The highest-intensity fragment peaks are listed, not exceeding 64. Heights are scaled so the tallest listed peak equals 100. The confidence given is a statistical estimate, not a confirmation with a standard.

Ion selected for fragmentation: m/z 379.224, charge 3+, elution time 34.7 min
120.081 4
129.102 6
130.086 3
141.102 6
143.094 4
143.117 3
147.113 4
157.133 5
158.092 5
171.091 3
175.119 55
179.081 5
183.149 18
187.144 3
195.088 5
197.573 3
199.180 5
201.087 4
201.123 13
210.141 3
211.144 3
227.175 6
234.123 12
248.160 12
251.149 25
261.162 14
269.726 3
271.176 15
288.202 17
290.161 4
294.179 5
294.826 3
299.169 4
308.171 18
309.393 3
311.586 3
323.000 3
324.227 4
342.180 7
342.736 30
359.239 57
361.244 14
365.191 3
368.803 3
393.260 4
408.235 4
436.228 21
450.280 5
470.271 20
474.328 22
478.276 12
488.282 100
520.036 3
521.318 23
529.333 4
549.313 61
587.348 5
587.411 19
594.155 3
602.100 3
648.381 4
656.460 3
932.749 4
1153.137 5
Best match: IHGIGAVEAIR
Posterior probability: 0.99
Modifications: none
Backbone bonds with an ion: 8 of 10
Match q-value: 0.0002
Protein's organism: Candidatus Thiodictyon
Order not shown by the fragments: I1-H2, I4-G5
Peak annotations: y1 175.119, y2 288.202, y3 359.239, y4 488.282, y5 587.348, y5^2 294.179, b2 251.149, b3 308.171, b5 478.276, b6 549.313, b7 648.381, y1-NH3 158.092, y2-NH3 271.176, y4-H2O 470.271, b3-H2O 290.161, a5 450.280, a6 521.318, int HG 195.088, int EA 201.087, int GIGA 299.169, int HGIG 365.191

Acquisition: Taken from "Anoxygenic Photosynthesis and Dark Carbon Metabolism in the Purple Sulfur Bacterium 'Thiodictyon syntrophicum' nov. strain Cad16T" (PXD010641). organism=Candidatus Thiodictyon syntrophicum str. Cad16. The sample: strain: Cad16T; genome: GCA_002813775.1; material: cells from in situ dialysis bag culture; medium: autotrophic Pfennig's medium II; setting: Lake Cadagno chemocline, in situ. Protease used: trypsin. Note that the data were acquired on Q Exactive with HCD fragmentation.